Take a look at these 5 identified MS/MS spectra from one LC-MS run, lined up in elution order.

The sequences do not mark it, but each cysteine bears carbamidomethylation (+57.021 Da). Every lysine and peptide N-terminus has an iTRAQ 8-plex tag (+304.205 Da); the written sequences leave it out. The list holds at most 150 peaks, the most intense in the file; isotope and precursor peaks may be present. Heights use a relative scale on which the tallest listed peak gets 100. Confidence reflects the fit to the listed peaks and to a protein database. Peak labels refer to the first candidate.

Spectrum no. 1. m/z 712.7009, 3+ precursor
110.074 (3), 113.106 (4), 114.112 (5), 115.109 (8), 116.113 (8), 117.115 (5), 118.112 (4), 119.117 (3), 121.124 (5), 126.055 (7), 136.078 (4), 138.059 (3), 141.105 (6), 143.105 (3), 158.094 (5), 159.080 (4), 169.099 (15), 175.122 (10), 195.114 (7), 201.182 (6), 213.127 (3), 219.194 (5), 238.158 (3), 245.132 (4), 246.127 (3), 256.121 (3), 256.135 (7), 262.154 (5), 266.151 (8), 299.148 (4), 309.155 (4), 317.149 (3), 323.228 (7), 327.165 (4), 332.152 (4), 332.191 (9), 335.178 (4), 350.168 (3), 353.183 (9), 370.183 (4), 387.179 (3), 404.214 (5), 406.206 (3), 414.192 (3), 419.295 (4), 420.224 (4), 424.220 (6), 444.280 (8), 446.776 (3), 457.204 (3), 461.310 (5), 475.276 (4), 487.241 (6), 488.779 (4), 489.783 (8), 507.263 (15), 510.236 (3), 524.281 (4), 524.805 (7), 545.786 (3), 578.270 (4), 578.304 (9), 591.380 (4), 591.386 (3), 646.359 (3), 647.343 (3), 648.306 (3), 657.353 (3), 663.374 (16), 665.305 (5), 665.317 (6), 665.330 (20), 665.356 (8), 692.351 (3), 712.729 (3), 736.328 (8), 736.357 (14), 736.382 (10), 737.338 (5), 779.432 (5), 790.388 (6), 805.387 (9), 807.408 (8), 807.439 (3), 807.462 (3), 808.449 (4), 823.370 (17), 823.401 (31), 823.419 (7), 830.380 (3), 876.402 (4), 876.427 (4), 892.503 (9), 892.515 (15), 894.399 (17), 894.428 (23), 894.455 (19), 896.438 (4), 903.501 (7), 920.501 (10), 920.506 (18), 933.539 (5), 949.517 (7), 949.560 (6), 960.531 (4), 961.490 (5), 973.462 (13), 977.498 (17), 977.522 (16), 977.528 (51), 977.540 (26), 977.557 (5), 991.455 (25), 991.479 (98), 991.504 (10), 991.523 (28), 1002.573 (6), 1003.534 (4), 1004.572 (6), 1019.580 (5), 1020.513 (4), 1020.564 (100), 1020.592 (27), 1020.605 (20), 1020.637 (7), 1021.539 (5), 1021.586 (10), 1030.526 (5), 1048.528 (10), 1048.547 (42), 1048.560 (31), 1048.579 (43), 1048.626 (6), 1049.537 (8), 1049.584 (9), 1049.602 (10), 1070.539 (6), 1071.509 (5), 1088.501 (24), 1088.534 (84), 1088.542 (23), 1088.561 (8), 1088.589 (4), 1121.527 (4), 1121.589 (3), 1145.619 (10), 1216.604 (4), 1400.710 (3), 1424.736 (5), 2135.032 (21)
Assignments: 175.122 (y1 +R), 262.154 (y2 +S), 420.224 (y4 +AS), 665.317 (y7 +SAS), 736.357 (y8 +A), 823.401 (y9 +S), 894.428 (y10 +A), 991.479 (y11 +P), 1088.534 (y12 +P), 1216.604 (y14 +GA), 665.330 (y15²⁺ +L), 461.310 (b1 +R), 663.374 (b3 +SD), 332.191 (b3²⁺), 807.439 (b5 +SG), 404.214 (b5²⁺), 920.506 (b6 +L), 977.528 (b7 +G), 1048.560 (b8 +A), 1145.619 (b9 +P), 657.353 (b11²⁺ +PA), 736.382 (b13²⁺ +SA), 894.455 (b17²⁺), 158.094 (y1-NH3), 332.152 (y3-NH3), 648.306 (y7-NH3), 805.387 (y9-H2O), 876.427 (y10-H2O), 973.462 (y11-H2O), 487.241 (y11-H2O²⁺), 1070.539 (y12-H2O), 1071.509 (y12-NH3), 790.388 (b5-NH3), 903.501 (b6-NH3), 692.351 (b12-NH3²⁺), 779.432 (a5), 892.515 (a6), 266.151 (internal APP), 327.165 (internal PASA), 353.183 (internal PPAS), 424.220 (internal PPASA), 113.106 (reporter), 114.112 (reporter), 115.109 (reporter), 116.113 (reporter), 117.115 (reporter), 118.112 (reporter), 119.117 (reporter), 808.449 (b5 M+1)
Proposed sequence: RSDSGLGAPPASASASASSR - 99%
PTMs: only the fixed ones; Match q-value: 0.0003; Observed mass: 2135.081 Da

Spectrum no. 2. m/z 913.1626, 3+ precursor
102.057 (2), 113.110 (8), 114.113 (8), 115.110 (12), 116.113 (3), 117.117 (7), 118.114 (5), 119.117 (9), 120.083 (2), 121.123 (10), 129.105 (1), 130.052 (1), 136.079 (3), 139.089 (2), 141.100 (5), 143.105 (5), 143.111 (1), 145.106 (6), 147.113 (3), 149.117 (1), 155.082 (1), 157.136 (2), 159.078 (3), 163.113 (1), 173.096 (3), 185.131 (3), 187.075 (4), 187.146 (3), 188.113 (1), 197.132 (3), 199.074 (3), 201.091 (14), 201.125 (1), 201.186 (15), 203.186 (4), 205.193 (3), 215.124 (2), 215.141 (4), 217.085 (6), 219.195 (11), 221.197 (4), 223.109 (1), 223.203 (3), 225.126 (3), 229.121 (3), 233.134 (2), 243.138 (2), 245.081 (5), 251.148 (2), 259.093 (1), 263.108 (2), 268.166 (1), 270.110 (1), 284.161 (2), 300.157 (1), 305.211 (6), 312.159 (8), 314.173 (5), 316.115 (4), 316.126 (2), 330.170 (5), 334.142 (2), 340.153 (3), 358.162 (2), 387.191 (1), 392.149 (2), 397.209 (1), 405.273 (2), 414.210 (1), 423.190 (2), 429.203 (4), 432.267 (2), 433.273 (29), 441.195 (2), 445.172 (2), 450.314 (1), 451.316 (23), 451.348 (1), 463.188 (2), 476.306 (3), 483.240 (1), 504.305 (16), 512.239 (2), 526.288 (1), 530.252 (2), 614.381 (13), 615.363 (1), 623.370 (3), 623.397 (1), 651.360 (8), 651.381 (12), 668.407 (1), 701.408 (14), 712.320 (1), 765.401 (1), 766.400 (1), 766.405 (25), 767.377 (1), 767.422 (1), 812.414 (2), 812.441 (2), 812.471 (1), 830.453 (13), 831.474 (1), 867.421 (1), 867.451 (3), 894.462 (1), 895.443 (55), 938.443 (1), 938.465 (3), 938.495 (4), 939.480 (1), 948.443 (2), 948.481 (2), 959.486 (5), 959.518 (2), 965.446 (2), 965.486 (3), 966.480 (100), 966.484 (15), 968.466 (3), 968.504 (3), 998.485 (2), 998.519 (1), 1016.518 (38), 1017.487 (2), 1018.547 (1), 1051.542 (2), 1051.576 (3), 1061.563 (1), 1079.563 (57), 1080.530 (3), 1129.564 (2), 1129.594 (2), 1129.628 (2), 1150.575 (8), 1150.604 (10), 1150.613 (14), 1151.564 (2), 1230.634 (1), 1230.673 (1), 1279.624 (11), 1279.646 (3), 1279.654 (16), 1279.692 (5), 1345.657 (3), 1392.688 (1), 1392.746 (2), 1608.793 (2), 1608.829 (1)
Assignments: 451.316 (y1 +K), 614.381 (y2 +Y), 701.408 (y3 +S), 830.453 (y4 +E), 959.486 (y5 +E), 1016.518 (y6 +G), 1129.594 (y7 +L), 1230.634 (y8 +T), 1345.657 (y9 +D), 433.273 (b1 +Q), 504.305 (b2 +A), 651.381 (b3 +F), 766.405 (b4 +D), 895.443 (b5 +E), 966.484 (b6 +A), 1079.563 (b7 +I), 1150.604 (b8 +A), 1279.646 (b9 +E), 1392.746 (b10 +L), 1608.793 (b12 +DT), 812.441 (y4-H2O), 998.519 (y6-H2O), 948.481 (b6-H2O), 1061.563 (b7-H2O), 405.273 (a1), 476.306 (a2), 623.370 (a3), 867.451 (a5), 1051.576 (a7), 259.093 (internal EE), 300.157 (internal LGE), 316.115 (internal DEA), 334.142 (internal AFD), 358.162 (internal ELD), 305.211 (tag ion), 113.110 (reporter), 114.113 (reporter), 115.110 (reporter), 116.113 (reporter), 117.117 (reporter), 118.114 (reporter), 119.117 (reporter)
Proposed sequence: QAFDEAIAELDTLGEESYK - 99%
PTMs: only the fixed ones; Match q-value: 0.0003; Observed mass: 2736.466 Da

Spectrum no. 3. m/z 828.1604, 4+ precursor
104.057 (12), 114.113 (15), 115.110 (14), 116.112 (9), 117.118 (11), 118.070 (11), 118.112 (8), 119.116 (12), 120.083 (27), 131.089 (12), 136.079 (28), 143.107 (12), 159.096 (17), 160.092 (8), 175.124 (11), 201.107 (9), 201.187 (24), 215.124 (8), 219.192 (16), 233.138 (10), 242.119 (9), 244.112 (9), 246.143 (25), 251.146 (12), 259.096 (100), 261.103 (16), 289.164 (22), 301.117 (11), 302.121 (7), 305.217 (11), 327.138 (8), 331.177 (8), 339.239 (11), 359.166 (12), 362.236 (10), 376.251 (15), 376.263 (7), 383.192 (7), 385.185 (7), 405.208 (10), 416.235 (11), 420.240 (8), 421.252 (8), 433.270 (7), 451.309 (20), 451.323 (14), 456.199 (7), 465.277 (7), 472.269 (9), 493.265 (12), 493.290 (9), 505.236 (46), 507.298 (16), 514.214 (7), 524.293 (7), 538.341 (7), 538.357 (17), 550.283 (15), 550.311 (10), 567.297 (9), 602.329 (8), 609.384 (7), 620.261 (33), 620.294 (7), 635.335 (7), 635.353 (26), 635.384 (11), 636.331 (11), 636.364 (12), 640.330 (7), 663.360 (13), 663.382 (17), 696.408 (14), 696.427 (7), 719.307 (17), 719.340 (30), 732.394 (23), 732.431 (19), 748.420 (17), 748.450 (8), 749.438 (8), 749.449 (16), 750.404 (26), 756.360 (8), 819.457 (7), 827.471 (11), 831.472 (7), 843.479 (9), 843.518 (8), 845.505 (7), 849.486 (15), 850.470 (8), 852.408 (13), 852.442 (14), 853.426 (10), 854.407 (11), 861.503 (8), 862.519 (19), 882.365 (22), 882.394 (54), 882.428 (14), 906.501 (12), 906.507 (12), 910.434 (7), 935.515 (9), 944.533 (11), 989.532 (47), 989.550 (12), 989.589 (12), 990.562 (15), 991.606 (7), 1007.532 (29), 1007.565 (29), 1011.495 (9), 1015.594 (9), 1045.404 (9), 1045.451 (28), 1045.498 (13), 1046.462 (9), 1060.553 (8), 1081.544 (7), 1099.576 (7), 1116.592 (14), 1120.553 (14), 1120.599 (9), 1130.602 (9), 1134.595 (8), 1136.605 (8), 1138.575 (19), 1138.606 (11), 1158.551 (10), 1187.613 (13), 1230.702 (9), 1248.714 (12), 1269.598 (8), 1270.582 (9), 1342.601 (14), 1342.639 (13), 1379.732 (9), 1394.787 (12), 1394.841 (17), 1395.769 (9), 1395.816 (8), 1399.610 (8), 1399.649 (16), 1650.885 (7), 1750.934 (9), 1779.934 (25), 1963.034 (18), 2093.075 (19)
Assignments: 289.164 (y3 +GGR), 505.236 (y5 +SE), 620.261 (y6 +D), 719.340 (y7 +V), 882.394 (y8 +Y), 1045.451 (y9 +Y), 1158.551 (y10 +L), 1342.639 (y12 +PS), 1399.649 (y13 +G), 362.236 (b1 +G), 493.265 (b2 +M), 663.382 (b4 +GL), 750.404 (b5 +S), 849.486 (b6 +V), 906.501 (b7 +G), 1007.565 (b8 +T), 1138.575 (b9 +M), 1379.732 (b12 +IAG), 244.112 (y5-H2O²⁺), 732.394 (b5-H2O), 831.472 (b6-H2O), 989.532 (b8-H2O), 1120.599 (b9-H2O), 465.277 (a2), 635.384 (a4), 114.113 (reporter), 115.110 (reporter), 116.112 (reporter), 117.118 (reporter), 118.112 (reporter), 119.116 (reporter), 1046.462 (y9 M+1)
Proposed sequence: GMGLSVGTMIAGWDETGPSLYYVDSEGGR - 99%
PTMs: only the fixed ones; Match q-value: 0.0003; Observed mass: 3308.612 Da

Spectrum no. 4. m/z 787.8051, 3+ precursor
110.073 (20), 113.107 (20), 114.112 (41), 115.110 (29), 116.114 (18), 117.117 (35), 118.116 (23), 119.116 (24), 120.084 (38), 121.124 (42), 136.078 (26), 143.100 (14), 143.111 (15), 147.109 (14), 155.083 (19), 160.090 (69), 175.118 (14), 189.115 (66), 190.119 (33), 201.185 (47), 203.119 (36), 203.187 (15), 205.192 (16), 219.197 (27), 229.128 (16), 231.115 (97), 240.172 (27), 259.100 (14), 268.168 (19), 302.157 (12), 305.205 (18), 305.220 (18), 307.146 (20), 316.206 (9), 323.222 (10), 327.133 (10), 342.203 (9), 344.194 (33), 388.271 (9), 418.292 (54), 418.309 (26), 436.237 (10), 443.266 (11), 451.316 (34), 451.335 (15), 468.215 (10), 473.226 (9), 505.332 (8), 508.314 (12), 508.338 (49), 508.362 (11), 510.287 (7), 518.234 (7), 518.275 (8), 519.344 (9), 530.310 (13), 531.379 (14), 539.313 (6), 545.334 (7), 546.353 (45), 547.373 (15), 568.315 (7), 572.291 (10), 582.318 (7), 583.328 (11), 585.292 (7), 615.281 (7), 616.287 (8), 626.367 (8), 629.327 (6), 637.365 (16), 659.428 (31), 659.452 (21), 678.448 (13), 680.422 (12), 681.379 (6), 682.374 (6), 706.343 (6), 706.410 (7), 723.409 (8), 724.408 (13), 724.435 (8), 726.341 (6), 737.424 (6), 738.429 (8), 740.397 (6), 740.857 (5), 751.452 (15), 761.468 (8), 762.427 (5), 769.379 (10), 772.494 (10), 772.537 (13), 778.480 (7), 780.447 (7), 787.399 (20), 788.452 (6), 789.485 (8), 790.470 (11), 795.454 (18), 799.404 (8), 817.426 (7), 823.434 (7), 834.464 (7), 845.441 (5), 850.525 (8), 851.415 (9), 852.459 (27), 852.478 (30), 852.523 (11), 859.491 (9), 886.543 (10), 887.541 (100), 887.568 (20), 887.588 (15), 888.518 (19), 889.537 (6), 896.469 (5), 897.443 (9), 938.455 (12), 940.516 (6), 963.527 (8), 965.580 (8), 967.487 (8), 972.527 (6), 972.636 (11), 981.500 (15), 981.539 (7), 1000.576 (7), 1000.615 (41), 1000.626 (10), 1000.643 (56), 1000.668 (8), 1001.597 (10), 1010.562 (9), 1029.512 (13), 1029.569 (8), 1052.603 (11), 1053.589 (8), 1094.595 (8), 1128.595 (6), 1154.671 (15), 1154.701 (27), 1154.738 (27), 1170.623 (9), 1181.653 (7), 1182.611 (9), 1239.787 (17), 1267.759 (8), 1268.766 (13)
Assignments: 451.316 (y1 +K), 508.338 (y2 +G), 724.408 (y4 +SE), 795.454 (y5 +A), 852.478 (y6 +G), 981.500 (y7 +E), 1094.595 (y8 +I), 681.379 (y11²⁺ +PGI), 568.315 (y14³⁺ +LDL), 972.527 (y16²⁺ +QL), 418.292 (b1 +I), 546.353 (b2 +Q), 659.428 (b3 +L), 772.537 (b4 +L), 887.541 (b5 +D), 1000.626 (b6 +L), 1154.701 (b8 +PG), 706.410 (y4-H2O), 834.464 (y6-H2O), 963.527 (y16-H2O²⁺), 972.636 (a6), 342.203 (internal LLD), 510.287 (internal PGIIE), 113.107 (reporter), 114.112 (reporter), 115.110 (reporter), 116.114 (reporter), 117.117 (reporter), 118.116 (reporter), 119.116 (reporter)
Proposed sequence: IQLLDLPGIIEGASEGK - 99%
PTMs: only the fixed ones; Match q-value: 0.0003; Observed mass: 2360.393 Da

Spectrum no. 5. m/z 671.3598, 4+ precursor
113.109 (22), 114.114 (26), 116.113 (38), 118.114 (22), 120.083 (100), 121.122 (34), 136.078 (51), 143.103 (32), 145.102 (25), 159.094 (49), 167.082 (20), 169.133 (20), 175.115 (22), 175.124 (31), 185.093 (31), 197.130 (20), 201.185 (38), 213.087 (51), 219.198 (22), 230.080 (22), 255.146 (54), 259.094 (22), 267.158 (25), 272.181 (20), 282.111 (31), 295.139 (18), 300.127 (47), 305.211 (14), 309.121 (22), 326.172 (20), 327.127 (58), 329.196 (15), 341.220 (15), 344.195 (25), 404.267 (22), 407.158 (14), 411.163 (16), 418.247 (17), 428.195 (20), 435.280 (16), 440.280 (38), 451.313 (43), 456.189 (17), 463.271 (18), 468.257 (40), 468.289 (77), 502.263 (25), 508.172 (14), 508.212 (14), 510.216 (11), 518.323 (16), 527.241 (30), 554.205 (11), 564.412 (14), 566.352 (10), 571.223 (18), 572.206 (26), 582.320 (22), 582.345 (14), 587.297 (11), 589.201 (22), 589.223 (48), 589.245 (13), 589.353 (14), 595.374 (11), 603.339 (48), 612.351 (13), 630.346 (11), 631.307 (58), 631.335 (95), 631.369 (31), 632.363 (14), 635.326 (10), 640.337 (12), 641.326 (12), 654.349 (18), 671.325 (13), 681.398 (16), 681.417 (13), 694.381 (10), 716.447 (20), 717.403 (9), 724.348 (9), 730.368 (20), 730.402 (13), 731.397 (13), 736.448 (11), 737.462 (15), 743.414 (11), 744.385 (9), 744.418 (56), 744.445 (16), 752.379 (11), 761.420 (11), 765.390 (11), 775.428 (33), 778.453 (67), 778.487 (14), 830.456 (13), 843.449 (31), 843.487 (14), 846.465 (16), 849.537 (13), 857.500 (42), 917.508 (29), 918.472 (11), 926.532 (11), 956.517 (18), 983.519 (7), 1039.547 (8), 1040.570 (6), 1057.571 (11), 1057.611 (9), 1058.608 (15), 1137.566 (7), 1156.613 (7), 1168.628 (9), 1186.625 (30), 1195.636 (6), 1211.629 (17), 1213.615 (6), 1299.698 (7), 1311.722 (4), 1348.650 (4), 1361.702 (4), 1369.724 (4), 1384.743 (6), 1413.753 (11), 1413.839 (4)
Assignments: 175.115 (y1 +R), 502.263 (y4 +ETP), 631.307 (y5 +E), 730.368 (y6 +V), 843.449 (y7 +L), 1057.571 (y9 +TL), 1186.625 (y10 +E), 1299.698 (y11 +L), 1413.753 (y12 +N), 631.335 (b2 +YY), 744.418 (b3 +I), 857.500 (b4 +L), 1156.613 (b7 +PDS), 255.146 (y2-NH3), 1040.570 (y9-NH3), 1168.628 (y10-H2O), 440.280 (a1), 603.339 (a2), 527.241 (internal PDSLN), 136.078 (immonium Y), 305.211 (tag ion), 113.109 (reporter), 114.114 (reporter), 116.113 (reporter), 118.114 (reporter), 121.122 (reporter)
Proposed sequence: YYILPDSLNLETLLVEETPR - 99%
PTMs: only the fixed ones; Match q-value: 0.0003; Observed mass: 2681.410 Da

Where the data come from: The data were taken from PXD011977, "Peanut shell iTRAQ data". Source organism: Arachis hypogaea. Protease for the digest: trypsin. Acquisition was done on TripleTOF 5600.